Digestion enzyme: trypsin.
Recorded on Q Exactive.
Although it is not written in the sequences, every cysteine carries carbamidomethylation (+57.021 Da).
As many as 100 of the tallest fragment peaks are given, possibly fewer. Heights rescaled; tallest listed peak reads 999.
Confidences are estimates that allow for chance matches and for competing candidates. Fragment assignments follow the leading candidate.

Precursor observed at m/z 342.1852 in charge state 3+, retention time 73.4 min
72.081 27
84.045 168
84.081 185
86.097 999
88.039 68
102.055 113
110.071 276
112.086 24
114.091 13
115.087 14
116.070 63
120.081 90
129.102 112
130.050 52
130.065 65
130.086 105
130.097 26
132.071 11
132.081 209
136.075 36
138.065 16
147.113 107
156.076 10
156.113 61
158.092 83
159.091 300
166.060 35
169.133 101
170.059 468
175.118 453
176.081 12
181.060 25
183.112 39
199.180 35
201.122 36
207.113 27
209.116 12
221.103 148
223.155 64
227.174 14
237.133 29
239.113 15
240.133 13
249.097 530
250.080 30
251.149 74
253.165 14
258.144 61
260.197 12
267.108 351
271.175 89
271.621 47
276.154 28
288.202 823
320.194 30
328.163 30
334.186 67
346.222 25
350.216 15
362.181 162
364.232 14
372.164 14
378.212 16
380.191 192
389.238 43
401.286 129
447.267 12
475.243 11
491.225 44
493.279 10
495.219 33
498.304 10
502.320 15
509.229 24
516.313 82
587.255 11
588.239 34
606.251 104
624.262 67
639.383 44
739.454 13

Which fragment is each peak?
imm(E-H2O) 84.045; imm(L/I) 86.097; imm(D) 88.039; a1 102.055; imm(H) 110.071; imm(R-NH3) 112.086; y1-NH3 158.092; y1 175.118; LL-CO internal 199.180; HI-CO internal 223.155; LL internal 227.174; a2 239.113; b2-H2O 249.097; HI internal 251.149; b2 267.108; y2-NH3 271.175; y2 288.202; b3-H2O 362.181; b3 380.191; y3 401.286; b4-H2O 491.225; HIED internal 495.219; y4-H2O 498.304; b4 509.229; y4 516.313; b5-H2O 606.251; b5 624.262

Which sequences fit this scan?
EHIEDLLR [high]

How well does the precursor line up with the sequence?
Calculation gives m/z 342.1856, hence an error of -1.1 ppm.